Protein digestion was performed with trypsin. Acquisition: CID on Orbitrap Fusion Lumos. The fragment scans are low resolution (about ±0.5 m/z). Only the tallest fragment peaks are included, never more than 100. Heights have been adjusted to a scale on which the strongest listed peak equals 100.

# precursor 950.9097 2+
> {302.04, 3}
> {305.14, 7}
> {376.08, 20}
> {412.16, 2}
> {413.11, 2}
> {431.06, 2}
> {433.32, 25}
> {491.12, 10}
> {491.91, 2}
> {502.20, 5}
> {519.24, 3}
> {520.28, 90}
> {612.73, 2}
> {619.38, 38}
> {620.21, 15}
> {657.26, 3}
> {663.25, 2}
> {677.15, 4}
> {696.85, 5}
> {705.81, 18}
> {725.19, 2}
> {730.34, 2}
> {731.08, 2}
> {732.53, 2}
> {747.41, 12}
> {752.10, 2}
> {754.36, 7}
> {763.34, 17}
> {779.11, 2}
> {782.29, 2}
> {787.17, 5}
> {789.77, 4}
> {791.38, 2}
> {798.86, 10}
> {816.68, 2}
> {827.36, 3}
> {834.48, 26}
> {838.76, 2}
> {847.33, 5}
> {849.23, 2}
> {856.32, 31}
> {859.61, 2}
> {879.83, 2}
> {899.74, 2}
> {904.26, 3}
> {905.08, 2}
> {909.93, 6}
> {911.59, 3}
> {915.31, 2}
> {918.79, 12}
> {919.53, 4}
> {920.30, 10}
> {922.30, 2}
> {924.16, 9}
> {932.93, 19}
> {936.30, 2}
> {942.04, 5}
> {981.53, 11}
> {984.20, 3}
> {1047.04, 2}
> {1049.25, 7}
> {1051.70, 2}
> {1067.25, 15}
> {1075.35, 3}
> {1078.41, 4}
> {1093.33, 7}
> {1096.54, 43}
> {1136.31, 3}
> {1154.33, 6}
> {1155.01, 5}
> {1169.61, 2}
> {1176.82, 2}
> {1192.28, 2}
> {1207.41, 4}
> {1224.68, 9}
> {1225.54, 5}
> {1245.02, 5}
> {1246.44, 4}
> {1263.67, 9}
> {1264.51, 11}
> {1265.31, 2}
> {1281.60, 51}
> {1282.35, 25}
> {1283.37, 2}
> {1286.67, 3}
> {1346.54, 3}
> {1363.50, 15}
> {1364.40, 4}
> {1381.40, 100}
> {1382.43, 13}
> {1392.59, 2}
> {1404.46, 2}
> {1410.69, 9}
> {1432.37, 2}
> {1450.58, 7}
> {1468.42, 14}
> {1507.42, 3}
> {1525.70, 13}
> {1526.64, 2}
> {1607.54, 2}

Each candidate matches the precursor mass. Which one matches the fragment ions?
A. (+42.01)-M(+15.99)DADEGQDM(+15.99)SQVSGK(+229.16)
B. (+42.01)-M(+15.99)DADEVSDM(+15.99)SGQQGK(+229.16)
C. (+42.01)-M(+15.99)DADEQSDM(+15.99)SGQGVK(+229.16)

(A)

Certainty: 99%
Ions assigned:
m/z 433.32: y2 +GK(+229.16)
m/z 520.28: y3 +S
m/z 619.38: y4 +V
m/z 747.41: y5 +Q
m/z 834.48: y6 +S
m/z 981.53: y7 +M(+15.99)
m/z 1096.54: y8 +D
m/z 1224.68: y9 +Q
m/z 1281.60: y10 +G
m/z 1410.69: y11 +E
m/z 705.81: y11^2
m/z 1525.70: y12 +D
m/z 763.34: y12^2
m/z 798.86: y13^2 +A
m/z 856.32: y14^2 +D
m/z 305.14: b2 +(+42.01)-M(+15.99)D
m/z 376.08: b3 +A
m/z 491.12: b4 +D
m/z 677.15: b6 +EG
m/z 920.30: b8 +QD
m/z 1067.25: b9 +M(+15.99)
m/z 1154.33: b10 +S
m/z 1282.35: b11 +Q
m/z 1381.40: b12 +V
m/z 1468.42: b13 +S
m/z 502.20: y3-18
m/z 1263.67: y10-18
m/z 1392.59: y11-18
m/z 787.17: b7-18
m/z 1049.25: b9-18
m/z 1136.31: b10-18
m/z 1363.50: b12-18
m/z 1450.58: b13-18
m/z 1507.42: b14-18
m/z 1264.51: y10-17 or b11-18
m/z 942.04: precursor-18^2
m/z 1225.54: y9 isotope
m/z 1283.37: b11 isotope
m/z 1382.43: b12 isotope
m/z 1526.64: y12 isotope